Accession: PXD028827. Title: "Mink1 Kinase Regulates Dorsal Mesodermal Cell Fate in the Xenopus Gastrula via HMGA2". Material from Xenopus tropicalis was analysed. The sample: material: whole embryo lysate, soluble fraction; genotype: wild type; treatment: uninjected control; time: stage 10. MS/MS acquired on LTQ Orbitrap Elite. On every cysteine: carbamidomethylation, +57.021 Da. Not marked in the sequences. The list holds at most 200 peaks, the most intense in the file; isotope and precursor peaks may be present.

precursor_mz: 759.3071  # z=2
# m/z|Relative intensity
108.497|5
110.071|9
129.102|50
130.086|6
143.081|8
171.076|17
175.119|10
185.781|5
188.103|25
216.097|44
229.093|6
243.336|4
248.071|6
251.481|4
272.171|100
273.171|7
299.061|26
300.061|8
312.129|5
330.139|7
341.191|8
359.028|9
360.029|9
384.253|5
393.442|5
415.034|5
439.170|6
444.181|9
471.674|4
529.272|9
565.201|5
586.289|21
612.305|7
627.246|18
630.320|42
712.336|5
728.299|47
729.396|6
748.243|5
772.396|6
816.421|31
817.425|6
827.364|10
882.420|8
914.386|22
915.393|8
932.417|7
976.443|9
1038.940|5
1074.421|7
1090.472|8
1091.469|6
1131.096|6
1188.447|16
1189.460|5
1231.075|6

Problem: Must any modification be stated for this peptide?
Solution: Yes, as follows: phosphorylation on S11.

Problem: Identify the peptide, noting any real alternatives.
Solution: NTNNCSVTSTS(ph)PR
Est. probability: 99%

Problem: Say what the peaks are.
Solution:
y1 175.119
a2 188.103
b2 216.097
int. NN 229.093
int. CS 248.071
y2 272.171
y2 isotope 273.171
b3-18 312.129
b3 330.139
y3-98 341.191
y3 439.170
b4 444.181
y5-98 529.272
y5 627.246
y6-98 630.320
y6 728.299
y7-98 729.396
y8-98 816.421
y8-98 isotope 817.425
y7 827.364
y8 914.386
y8 isotope 915.393
y9-98 976.443
y9 1074.421

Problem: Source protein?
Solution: Protein Spindly (spdl1, B3DLE8), residues 550 to 562.

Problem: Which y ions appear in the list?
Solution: y1, y2, y3, y5, y6, y7, y8 and y9.

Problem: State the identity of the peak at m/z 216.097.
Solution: Peak at m/z 216.097, assigned b2: the first 2 residues (NT), charge 1+.